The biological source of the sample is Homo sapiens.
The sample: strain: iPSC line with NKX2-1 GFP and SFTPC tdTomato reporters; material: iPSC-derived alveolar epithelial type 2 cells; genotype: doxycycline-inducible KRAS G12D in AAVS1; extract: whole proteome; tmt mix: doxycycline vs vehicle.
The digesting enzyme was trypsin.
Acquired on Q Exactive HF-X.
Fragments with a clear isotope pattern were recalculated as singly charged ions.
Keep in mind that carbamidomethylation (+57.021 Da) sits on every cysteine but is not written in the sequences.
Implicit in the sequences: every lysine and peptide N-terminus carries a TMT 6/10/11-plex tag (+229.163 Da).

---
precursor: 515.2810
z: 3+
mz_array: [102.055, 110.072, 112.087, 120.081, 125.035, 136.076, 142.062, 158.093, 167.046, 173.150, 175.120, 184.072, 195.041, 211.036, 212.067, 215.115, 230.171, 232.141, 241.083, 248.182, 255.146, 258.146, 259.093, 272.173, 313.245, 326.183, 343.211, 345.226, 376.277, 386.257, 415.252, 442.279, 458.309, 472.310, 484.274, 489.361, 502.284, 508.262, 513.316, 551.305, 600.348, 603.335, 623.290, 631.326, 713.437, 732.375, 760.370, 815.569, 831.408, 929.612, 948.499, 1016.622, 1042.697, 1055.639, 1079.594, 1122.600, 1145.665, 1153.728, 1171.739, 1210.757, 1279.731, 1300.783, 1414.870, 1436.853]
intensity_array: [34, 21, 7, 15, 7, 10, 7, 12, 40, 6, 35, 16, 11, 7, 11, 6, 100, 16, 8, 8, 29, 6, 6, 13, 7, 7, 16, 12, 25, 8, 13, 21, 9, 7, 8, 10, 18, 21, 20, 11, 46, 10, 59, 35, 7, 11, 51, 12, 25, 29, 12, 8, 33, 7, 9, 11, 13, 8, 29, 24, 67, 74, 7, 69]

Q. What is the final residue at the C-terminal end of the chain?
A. R = arginine.

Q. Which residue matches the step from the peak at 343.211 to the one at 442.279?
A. Between the peaks lies a gap of 99.068, matching valine (V), for which the residue mass is 99.068.

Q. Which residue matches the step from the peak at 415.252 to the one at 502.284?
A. Observed difference: 87.032. Matching residue: serine (S). Residue mass: 87.032.

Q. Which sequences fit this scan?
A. GGASEEALSAVAPR
Assignment confidence: secure, 99%

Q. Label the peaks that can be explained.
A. 102.055: Imm-E | 112.087: Imm-R-NH3 | 158.093: y1-NH3 | 175.120: y1 | 230.171: tag ion | 255.146: y2-NH3 | 258.146: int SAV | 272.173: y2 | 326.183: y3-NH3 | 343.211: y3 | 415.252: b3 | 442.279: y4 | 484.274: b4-H2O | 502.284: b4 | 513.316: y5 | 600.348: y6 | 603.335: a5 | 631.326: b5 | 713.437: y7 | 732.375: a6 | 760.370: b6 | 831.408: b7

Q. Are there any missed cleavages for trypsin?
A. Missed sites: 0.